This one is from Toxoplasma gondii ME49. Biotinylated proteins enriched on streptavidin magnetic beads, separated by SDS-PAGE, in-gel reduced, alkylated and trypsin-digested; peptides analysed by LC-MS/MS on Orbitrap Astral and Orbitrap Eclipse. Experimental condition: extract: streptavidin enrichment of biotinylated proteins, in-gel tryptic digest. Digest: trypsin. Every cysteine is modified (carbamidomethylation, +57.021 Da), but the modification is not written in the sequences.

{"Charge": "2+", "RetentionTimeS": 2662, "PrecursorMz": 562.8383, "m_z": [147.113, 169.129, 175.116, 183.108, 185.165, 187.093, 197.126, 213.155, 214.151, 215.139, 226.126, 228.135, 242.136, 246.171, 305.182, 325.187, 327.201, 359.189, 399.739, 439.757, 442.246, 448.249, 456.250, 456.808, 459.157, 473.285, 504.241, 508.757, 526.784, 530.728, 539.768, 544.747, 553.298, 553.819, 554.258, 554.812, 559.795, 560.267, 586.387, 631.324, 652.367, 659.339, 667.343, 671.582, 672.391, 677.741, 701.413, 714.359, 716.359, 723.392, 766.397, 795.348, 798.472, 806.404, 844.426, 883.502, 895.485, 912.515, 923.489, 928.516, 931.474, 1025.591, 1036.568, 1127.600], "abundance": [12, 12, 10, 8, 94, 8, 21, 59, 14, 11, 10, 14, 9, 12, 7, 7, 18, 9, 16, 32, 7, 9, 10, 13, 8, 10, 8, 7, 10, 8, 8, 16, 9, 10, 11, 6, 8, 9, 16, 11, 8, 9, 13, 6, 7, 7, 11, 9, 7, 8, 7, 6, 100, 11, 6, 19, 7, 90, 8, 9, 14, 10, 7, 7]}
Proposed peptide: VINPDINLVK - near certain
Elemental formula: C51H89N13O15
Monoisotopic mass: 1123.6601 Da
Bonds covered: 8 of 9
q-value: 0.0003
Protein: FAD Malate-dehydrogenase (MDH-FAD) (TGME49_288500, S8GHC9)
Species: Toxoplasma gondii
Measured neutral mass: 1123.662 Da
Order taken from the database: L8-V9
Fragment matches: 798.472 [y7] | 185.165 [a2] | 912.515 [y8] | 327.201 [b3] | 586.387 [y5] | 399.739 [y7^2] | 228.135 [internal IN] | 147.113 [y1] | 701.413 [y6] | 1025.591 [y9] | 448.249 [y8-17^2] | 553.298 [internal PDINL] | 652.367 [b6] | 766.397 [b7] | 325.187 [internal INP] | 895.485 [y8-17]